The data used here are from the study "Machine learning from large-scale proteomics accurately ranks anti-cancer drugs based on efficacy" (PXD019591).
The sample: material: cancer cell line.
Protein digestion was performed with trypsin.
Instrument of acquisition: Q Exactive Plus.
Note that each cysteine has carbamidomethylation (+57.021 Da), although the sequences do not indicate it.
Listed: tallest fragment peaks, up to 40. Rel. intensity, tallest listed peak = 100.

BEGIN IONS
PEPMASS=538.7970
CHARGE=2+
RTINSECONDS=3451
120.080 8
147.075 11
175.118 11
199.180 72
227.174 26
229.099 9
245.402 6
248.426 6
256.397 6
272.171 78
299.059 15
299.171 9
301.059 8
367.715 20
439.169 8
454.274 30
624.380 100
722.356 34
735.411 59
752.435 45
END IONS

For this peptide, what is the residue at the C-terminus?
R (arginine).

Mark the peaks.
- y_1, 175.118
- y_2, 272.171
- y_3, 439.169
- y_6, 722.356
- b_2, 227.174
- y_4-98, 454.274
- y_6-98, 624.380
- y_7-98, 752.435
- a_2, 199.180
- internal LQG, 299.171

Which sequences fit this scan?
ILQGLLS[Phospho]PR
Assignment confidence: 99%

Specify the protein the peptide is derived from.
Serine/threonine-protein kinase SIK3 (SIK3, Q9Y2K2), residues 968 to 976.

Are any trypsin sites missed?
No, none.

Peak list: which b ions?
b2.